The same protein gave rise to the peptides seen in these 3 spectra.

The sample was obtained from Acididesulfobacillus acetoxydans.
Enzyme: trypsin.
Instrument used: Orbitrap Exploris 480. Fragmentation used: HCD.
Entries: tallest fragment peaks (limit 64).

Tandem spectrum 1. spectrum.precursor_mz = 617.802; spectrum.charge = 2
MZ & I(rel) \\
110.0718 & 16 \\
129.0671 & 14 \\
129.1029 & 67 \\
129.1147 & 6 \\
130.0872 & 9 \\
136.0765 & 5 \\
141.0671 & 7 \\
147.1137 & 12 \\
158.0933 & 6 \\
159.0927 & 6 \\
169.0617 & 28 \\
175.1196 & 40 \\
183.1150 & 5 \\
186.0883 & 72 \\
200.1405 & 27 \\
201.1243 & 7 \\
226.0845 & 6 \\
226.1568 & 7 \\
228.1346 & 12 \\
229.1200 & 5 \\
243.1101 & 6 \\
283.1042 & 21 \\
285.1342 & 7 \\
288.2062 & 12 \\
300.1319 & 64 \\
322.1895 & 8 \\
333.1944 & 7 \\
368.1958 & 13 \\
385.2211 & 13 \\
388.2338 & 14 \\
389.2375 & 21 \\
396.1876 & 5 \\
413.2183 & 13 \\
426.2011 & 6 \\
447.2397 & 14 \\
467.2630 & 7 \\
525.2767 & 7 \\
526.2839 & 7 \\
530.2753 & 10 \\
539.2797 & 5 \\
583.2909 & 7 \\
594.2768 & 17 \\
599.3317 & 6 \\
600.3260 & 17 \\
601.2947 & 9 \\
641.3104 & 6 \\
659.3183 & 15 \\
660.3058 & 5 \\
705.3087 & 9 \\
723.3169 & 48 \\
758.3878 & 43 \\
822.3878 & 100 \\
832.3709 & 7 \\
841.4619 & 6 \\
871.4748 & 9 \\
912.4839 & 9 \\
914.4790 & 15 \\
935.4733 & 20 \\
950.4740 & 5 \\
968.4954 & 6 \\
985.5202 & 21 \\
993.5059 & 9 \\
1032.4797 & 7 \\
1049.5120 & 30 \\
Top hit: GQNIVEM[Oxidation]NWK
Posterior probability: 99%
Other possibilities: -
Annotation: 147.1137 (y1 +K), 333.1944 (y2 +W), 447.2397 (y3 +N), 594.2768 (y4 +M[Oxidation]), 723.3169 (y5 +E), 822.3878 (y6 +V), 935.4733 (y7 +I), 1049.5120 (y8 +N), 186.0883 (b2 +GQ), 300.1319 (b3 +N), 413.2183 (b4 +I), 129.1029 (y1-H2O), 130.0872 (y1-NH3), 530.2753 (y4-CH4SO), 659.3183 (y5-CH4SO), 705.3087 (y5-H2O), 758.3878 (y6-CH4SO), 871.4748 (y7-CH4SO), 985.5202 (y8-CH4SO), 1032.4797 (y8-NH3), 169.0617 (b2-NH3), 283.1042 (b3-NH3), 396.1876 (b4-NH3), 158.0933 (a2), 385.2211 (a4), 200.1405 (internal NI-CO), 201.1243 (internal VE-CO), 228.1346 (internal NI), 229.1200 (internal VE), 243.1101 (internal QN), 159.0927 (imm. W)

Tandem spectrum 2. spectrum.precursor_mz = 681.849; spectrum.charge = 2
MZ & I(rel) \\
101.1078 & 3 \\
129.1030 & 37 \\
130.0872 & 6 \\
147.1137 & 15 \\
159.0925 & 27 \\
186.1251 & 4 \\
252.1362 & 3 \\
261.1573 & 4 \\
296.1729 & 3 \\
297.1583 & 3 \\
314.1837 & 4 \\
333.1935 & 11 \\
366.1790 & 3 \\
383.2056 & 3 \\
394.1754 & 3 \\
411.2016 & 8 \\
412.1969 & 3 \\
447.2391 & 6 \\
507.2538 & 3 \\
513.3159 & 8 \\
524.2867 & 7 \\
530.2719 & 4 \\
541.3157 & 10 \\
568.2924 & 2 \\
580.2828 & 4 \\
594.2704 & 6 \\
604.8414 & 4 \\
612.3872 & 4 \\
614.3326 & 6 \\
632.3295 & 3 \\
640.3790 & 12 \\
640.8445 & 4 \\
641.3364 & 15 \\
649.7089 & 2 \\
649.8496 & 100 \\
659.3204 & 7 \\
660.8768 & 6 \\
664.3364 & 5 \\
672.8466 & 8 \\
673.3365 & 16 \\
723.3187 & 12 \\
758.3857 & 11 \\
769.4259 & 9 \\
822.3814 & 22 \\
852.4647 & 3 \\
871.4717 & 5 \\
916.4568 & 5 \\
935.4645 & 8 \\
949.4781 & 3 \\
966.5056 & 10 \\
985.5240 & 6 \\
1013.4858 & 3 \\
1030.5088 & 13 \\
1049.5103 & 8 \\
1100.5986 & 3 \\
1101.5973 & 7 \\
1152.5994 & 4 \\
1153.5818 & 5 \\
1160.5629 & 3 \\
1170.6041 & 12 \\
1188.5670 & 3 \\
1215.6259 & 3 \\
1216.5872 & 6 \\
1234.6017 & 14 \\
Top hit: KGQNIVEM[Oxidation]NWK
Posterior probability: 99%
Other possibilities: -
Annotation: 147.1137 (y1 +K), 333.1935 (y2 +W), 447.2391 (y3 +N), 594.2704 (y4 +M[Oxidation]), 723.3187 (y5 +E), 822.3814 (y6 +V), 935.4645 (y7 +I), 1049.5103 (y8 +N), 1234.6017 (y10 +GQ), 186.1251 (b2 +KG), 314.1837 (b3 +Q), 541.3157 (b5 +NI), 640.3790 (b6 +V), 769.4259 (b7 +E), 916.4568 (b8 +M[Oxidation]), 1030.5088 (b9 +N), 1216.5872 (b10 +W), 129.1030 (y1-H2O), 130.0872 (y1-NH3), 530.2719 (y4-CH4SO), 659.3204 (y5-CH4SO), 758.3857 (y6-CH4SO), 871.4717 (y7-CH4SO), 1160.5629 (y9-NH3), 580.2828 (y9-H2O++), 1170.6041 (y10-CH4SO), 296.1729 (b3-H2O), 297.1583 (b3-NH3), 411.2016 (b4-NH3), 524.2867 (b5-NH3), 852.4647 (b8-CH4SO), 966.5056 (b9-CH4SO), 1013.4858 (b9-NH3), 101.1078 (a1), 513.3159 (a5), 612.3872 (a6), 649.8496 (p-CH4SO++), 672.8466 (p-H2O++), 673.3365 (p-NH3++), 159.0925 (imm. W)

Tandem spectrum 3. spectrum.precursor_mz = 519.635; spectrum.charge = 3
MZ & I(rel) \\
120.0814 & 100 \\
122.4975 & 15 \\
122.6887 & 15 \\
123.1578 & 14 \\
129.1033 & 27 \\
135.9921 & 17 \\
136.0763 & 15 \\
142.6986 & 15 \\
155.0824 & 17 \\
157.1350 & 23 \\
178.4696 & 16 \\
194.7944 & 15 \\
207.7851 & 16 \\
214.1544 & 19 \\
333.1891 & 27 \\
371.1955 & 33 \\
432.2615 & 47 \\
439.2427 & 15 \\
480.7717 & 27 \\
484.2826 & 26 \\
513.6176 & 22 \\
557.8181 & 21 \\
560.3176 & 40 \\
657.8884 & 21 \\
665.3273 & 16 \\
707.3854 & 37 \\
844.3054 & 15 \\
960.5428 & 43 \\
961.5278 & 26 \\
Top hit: IAGELLPGVFQVSAR
Posterior probability: 99%
Other possibilities: -
Annotation: 333.1891 (y3 +SAR), 432.2615 (y4 +V), 560.3176 (y5 +Q), 707.3854 (y6 +F), 960.5428 (y9 +PGV), 480.7717 (y9++), 371.1955 (b4), 484.2826 (b5 +L), 157.1350 (a2), 214.1544 (a3), 155.0824 (internal PG), 120.0814 (imm. F)

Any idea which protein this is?
Pyruvate:ferredoxin oxidoreductase (DEACI_1060, A0A8S0XVN2).

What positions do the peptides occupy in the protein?
IAGELLPGVFQVSAR (100-114), KGQNIVEMNWK (592-602), GQNIVEMNWK (593-602).

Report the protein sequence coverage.
Covered residues: 26/1178 (2%).